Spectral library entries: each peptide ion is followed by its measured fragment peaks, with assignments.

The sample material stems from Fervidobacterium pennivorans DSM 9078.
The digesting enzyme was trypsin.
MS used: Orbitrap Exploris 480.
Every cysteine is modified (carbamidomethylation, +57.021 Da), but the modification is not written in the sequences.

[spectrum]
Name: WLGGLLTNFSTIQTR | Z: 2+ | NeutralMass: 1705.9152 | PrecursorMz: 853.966
Peak m/z,rel. int.,ion
120.081,5,immonium F
129.102,3,
130.065,16,
132.081,4,
136.076,4,
141.102,2,
143.118,3,LG-CO internal
144.081,4,
159.091,46,immonium W
170.060,12,
171.112,2,LG internal
175.119,11,y1
183.112,2,
183.149,2,
187.087,9,
198.127,4,
199.180,2,
200.143,21,
210.127,2,
211.145,3,
215.139,3,LT internal
216.098,2,TN internal
226.552,11,
227.153,10,
228.134,31,LGG internal
229.141,3,
238.120,2,
246.144,6,
255.149,35,
272.175,83,a2
276.166,7,y2
283.143,9,
285.155,10,
296.197,3,
300.170,22,b2
311.173,2,LTN-H2O internal
312.170,6,
313.222,13,
325.187,4,
326.179,2,
329.182,2,LTN internal
340.165,5,
340.238,4,
341.217,15,LGGL internal
351.202,2,
357.192,7,b3
368.233,6,
369.190,4,
370.243,2,
386.217,7,y3-H2O
387.199,3,y3-NH3
397.186,6,
398.241,2,
404.224,13,y3
409.279,2,
414.212,15,b4
424.257,3,
425.253,2,
426.310,4,
442.265,2,LLTN internal
454.298,4,
456.281,21,
482.274,13,
499.303,16,y4-H2O
510.269,4,
517.309,8,y4
527.295,11,b5
595.362,4,
610.334,2,
612.387,5,a6
618.355,11,y5
640.385,4,b6
686.355,2,
687.364,2,
695.874,2,y13-NH3²⁺
705.388,33,y6
723.425,3,b7-H2O
836.442,2,
836.945,2,
949.479,5,y8-NH3
966.499,51,y8
1023.519,3,
1049.540,3,y9-H2O
1050.529,7,y9-NH3
1051.519,3,
1067.546,100,y9
1078.514,2,
1136.610,2,
1162.612,4,y10-H2O
1163.615,6,y10-H2O 13C
1180.630,72,y10
1183.613,3,
1191.589,2,
1293.715,13,y11
1350.733,16,y12
1363.723,3,
1389.755,4,y13-H2O
1390.735,8,y13-NH3
1407.759,99,y13
1520.841,13,y14
Certainty: confident, 99%

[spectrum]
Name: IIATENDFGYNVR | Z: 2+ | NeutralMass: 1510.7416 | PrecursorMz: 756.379
Peak m/z,rel. int.,ion
120.081,23,immonium F
125.071,8,
129.102,52,
133.043,4,
136.076,27,immonium Y
143.118,6,
145.097,5,AT-CO internal
147.112,11,
148.061,7,
155.082,6,AT-H2O internal
159.091,26,
173.092,10,AT internal
175.119,25,y1
185.128,7,IA internal
185.164,8,
191.117,17,
197.128,5,
199.180,100,a2
207.087,14,
207.113,4,
213.159,8,
215.139,7,
219.113,13,
223.155,31,
226.118,5,
226.542,22,
226.577,5,
227.175,57,b2
231.096,7,TE internal
232.117,20,
233.095,5,
237.123,6,
240.134,19,
251.150,11,
258.144,5,
259.095,7,
274.187,5,y2
279.134,8,
284.124,6,
284.197,23,
296.152,6,
298.174,4,
298.213,11,b3
318.118,9,
324.146,8,
336.131,6,
344.127,4,
355.269,7,
383.264,14,
388.231,8,y3
390.133,5,
393.167,5,
427.159,7,
445.171,11,
463.187,4,
484.221,4,y8-NH3²⁺
508.794,9,
512.226,4,
530.254,8,
540.244,5,
551.293,5,y4
558.246,7,
571.296,4,
582.312,10,
582.807,7,
583.298,5,
608.315,27,y5
627.264,23,
635.350,9,
665.369,5,
685.338,5,
728.399,14,
729.384,18,
739.357,5,b7-H2O
750.388,8,
842.471,6,
849.452,7,
860.479,5,
870.408,20,y7
873.458,4,
874.431,6,
882.418,6,
967.422,7,y8-NH3
978.498,5,
984.452,39,y8
999.558,11,
1016.583,24,
1017.601,10,
1035.510,32,
1095.482,6,y9-H2O
1113.490,30,y9
1122.563,5,
1163.594,6,
1197.512,5,y10-NH3
1214.544,39,y10
1260.610,5,
1267.574,10,y11-H2O
1268.558,14,y11-NH3
1285.580,95,y11
1398.662,5,y12
Certainty: confident, 99%